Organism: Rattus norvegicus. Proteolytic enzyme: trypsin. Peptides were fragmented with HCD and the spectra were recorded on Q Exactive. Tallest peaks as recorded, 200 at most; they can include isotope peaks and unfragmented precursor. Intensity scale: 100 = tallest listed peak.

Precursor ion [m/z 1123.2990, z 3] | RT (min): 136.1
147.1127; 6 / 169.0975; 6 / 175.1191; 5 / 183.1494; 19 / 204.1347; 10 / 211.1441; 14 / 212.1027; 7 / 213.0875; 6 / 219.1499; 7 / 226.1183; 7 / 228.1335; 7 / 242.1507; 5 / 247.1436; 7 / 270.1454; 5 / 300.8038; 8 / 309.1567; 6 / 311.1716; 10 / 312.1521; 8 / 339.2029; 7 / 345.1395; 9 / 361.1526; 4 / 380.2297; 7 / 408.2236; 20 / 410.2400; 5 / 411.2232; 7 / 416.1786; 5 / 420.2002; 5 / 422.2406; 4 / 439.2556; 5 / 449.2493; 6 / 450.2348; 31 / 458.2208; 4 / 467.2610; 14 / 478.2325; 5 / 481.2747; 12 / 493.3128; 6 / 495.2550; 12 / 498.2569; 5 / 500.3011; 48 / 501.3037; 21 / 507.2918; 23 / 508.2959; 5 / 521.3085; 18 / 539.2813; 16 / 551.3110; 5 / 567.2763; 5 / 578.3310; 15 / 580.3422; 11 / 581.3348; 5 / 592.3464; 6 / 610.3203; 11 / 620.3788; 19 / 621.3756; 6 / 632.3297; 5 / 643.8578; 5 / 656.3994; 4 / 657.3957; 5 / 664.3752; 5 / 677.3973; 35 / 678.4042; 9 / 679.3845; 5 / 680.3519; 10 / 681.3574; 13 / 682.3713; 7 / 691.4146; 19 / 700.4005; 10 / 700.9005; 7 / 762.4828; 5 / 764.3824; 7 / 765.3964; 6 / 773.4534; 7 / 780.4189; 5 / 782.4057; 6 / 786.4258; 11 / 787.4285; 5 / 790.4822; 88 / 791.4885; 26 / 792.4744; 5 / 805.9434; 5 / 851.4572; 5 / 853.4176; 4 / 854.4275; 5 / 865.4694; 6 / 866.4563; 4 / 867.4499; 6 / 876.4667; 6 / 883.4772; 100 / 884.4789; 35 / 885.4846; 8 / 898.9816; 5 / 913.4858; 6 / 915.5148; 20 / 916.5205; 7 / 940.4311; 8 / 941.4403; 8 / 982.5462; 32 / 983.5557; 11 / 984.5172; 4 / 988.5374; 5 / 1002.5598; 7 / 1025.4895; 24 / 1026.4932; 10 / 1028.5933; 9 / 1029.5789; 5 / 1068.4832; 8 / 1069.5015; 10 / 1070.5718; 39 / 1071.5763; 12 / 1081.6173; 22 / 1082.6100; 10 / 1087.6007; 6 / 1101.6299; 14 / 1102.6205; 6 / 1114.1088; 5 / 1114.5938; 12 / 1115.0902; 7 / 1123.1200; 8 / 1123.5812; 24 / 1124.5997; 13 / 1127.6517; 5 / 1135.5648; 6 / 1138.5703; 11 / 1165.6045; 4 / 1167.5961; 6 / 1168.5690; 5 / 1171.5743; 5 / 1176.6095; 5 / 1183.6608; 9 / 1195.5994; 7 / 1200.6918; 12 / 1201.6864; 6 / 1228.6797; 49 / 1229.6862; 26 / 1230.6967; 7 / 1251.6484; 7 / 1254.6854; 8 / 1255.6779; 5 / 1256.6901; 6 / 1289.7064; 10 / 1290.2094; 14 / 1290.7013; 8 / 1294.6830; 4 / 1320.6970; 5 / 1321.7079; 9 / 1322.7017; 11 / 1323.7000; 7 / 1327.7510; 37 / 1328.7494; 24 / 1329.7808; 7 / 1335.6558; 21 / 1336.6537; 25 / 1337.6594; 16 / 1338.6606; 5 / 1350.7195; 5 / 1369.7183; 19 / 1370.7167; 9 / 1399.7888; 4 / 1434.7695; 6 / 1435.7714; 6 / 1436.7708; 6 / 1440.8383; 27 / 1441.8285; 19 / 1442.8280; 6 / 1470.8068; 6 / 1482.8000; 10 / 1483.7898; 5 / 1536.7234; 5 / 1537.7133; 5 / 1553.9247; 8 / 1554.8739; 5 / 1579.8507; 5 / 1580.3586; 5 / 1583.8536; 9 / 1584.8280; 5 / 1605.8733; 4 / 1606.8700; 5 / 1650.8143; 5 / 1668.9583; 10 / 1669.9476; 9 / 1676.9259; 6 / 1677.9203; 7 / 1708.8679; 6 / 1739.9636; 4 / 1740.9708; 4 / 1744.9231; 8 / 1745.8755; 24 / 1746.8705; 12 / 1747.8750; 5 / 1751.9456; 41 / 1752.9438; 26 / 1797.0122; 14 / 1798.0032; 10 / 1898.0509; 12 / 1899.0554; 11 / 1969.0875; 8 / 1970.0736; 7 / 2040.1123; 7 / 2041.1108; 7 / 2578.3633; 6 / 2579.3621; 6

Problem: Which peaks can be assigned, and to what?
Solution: 147.1127: y1 +K, 204.1347: y2 +G, 592.3464: y5 +QFI, 786.4258: y6 +H[+57.0215], 883.4772: y7 +P, 982.5462: y8 +V, 1081.6173: y9 +V, 1228.6797: y10 +F, 1327.7510: y11 +V, 664.3752: y11++, 1440.8383: y12 +L, 1553.9247: y13 +I, 1668.9583: y14 +D, 1797.0122: y16 +GA, 1898.0509: y17 +T, 1969.0875: y18 +A, 2040.1123: y19 +A, 1183.6608: y22++ +VVQ, 1289.7064: y24++ +PD, 211.1441: b2 +LP, 422.2406: b4 +PN, 521.3085: b5 +V, 620.3788: b6 +V, 691.4146: b7 +A, 790.4822: b8 +V, 1002.5598: b10 +PD, 1101.6299: b11 +V, 1200.6918: b12 +V, 1399.7888: b14 +QA, 866.4563: y7-NH3, 773.4534: b8-NH3, 183.1494: a2, 493.3128: a5, 762.4828: a8, 212.1027: int(PN), 213.0875: int(PD), 219.1499: int(VF-CO), 228.1335: int(VQ), 247.1436: int(VF), 309.1567: int(PPN), 311.1716: int(PNV), 345.1395: int(TGAD), 408.2236: int(PPNV), 410.2400: int(PNVV), 411.2232: int(VPDV), 420.2002: int(PH[+57.0215]Q), 481.2747: int(PNVVA), 507.2918: int(PPNVV), 539.2813: int(PDVVQ), 578.3310: int(PPNVVA), 580.3422: int(PNVVAV), 610.3203: int(PDVVQA), 680.3519: int(PH[+57.0215]QFI), 508.2959: int(PPNVV) 13C, 787.4285: y6 13C, 791.4885: b8 13C, 884.4789: y7 13C, 885.4846: y7 13C2, 983.5557: y8 13C, 1201.6864: b12 13C, 1229.6862: y10 13C, 1230.6967: y10 13C2, 1290.2094: y24++ 13C, 1290.7013: y24++ 13C2, 1328.7494: y11 13C, 1669.9476: y14 13C, 1798.0032: y16 13C, 1899.0554: y17 13C, 2041.1108: y19 13C

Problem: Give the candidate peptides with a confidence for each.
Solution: {"LPPNVVAVPDVVQAATGADILVFVVPH[+57.0215]QFIGK": "highly likely, 90%"}

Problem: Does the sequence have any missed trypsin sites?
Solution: No site was missed.

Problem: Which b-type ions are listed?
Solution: b2, b4, b5, b6, b7, b8, b10, b11, b12 and b14.